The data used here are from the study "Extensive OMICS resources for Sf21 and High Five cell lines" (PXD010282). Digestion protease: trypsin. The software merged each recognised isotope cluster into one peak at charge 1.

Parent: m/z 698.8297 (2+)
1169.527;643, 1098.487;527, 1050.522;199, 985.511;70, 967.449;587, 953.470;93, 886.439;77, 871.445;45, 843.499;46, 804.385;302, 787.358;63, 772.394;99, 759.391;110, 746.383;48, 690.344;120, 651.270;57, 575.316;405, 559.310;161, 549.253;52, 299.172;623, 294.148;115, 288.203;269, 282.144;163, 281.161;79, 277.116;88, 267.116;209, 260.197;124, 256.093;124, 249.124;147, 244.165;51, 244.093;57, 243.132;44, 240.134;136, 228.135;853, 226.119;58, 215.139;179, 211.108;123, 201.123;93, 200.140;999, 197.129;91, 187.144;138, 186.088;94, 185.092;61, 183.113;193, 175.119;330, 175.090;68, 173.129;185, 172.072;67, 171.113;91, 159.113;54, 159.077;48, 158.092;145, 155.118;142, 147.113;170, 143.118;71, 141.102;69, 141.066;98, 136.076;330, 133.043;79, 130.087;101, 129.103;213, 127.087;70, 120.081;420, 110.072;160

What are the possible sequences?
NLAMYNDSAELR 0.99

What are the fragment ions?
136.076 Y immonium; 141.066 internal SA-H2O; 158.092 y1-NH3+; 159.077 internal SA; 175.119 y1+; 200.140 a2+; 211.108 b2-NH3+; 215.139 internal EL-CO; 228.135 b2+; 243.132 internal EL; 281.161 b3-H2O+; 282.144 b3-NH3+; 288.203 y2+; 299.172 b3+; 575.316 y5+; 690.344 y6+; 787.358 y7-NH3+; 804.385 y7+; 967.449 y8+; 1098.487 y9+; 1169.527 y10+

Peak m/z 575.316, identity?
That peak, m/z 575.316, is y5+: the last 5 residues (SAELR), charge 1+.

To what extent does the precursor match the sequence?
The computed m/z is 698.8299; the error is therefore -0.3 ppm.